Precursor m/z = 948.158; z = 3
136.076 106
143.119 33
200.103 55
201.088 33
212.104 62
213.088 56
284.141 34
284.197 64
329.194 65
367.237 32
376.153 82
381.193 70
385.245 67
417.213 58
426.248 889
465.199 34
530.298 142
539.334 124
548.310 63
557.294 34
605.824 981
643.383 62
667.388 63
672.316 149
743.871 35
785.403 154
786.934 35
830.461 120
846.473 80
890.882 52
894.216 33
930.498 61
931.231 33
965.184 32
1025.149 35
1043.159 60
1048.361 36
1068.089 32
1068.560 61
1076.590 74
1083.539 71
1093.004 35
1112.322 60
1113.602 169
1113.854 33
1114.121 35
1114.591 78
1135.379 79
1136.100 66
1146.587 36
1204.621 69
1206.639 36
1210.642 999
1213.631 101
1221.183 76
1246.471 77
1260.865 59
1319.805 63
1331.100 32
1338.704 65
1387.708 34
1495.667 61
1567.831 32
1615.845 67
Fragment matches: y3 = 329.194, y4 = 426.248, y5 = 539.334, y6 = 667.388, y7 = 830.461, y9 = 1113.602, y9(2+) = 557.294, y10 = 1210.642, y10(2+) = 605.824, y11 = 1338.704, y13 = 1567.831, b3 = 284.197, b4 = 385.245, b5 = 548.310, b8 = 846.473, b12 = 1204.621, b4-18 = 367.237, b5-18 = 530.298, b6-18 = 643.383, a2 = 143.119, internal-AQ = 200.103, internal-AE = 201.088, internal-PW = 284.141, internal-PPW = 381.193, internal-PPWYQ = 672.316, internal-PPWYQL = 785.403, immonium Y = 136.076
Interpretation: GILTYLGQSAAEAQTQPPWYQLPPGR 99%
Chemical formula: C130H196N34O38 | Intensity explained: 71% | Bond coverage: 14 of 25 | Protein's organism: Homo sapiens | Precursor neutral mass: 2841.452 Da | Order taken from the database: G1-L3, L6-Q8, S9-E12, Q14-T15, P18-W19, P24-R26

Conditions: organism=Homo sapiens. The fragmentation method was HCD.